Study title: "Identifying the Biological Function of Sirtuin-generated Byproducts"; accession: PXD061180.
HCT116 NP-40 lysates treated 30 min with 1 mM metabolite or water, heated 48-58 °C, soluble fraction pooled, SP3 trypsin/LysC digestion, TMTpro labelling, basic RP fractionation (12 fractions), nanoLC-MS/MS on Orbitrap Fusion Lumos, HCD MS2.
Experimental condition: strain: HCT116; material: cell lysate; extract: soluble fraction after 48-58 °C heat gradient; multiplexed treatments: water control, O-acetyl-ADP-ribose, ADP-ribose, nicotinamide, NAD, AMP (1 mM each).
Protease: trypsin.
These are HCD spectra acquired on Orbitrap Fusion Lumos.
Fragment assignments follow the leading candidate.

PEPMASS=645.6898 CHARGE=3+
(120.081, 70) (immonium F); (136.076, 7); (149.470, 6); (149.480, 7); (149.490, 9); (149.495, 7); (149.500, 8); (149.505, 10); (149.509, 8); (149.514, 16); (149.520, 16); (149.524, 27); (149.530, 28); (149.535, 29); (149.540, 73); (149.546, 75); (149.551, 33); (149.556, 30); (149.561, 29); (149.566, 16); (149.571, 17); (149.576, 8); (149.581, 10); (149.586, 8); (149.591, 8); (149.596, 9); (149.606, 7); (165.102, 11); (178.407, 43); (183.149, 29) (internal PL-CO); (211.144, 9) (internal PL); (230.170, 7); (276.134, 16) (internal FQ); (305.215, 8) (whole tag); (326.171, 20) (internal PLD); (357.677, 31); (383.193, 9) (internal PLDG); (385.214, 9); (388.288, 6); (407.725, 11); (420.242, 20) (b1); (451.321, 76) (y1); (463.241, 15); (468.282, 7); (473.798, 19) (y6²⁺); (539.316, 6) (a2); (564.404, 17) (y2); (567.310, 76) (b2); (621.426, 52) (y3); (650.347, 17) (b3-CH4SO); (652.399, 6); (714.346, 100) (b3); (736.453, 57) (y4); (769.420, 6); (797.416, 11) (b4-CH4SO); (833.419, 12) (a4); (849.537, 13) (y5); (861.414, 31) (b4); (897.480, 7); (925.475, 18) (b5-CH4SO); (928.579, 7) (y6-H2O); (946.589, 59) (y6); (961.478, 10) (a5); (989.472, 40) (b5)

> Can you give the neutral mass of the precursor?
The expression (m/z − 1.00728) × 3 evaluates to 1934.048 Da.

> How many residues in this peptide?
Residue count: 11.

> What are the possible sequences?
[TMTpro]-DFM[Oxidation]FQPLDGLK[TMTpro], near certain, 99%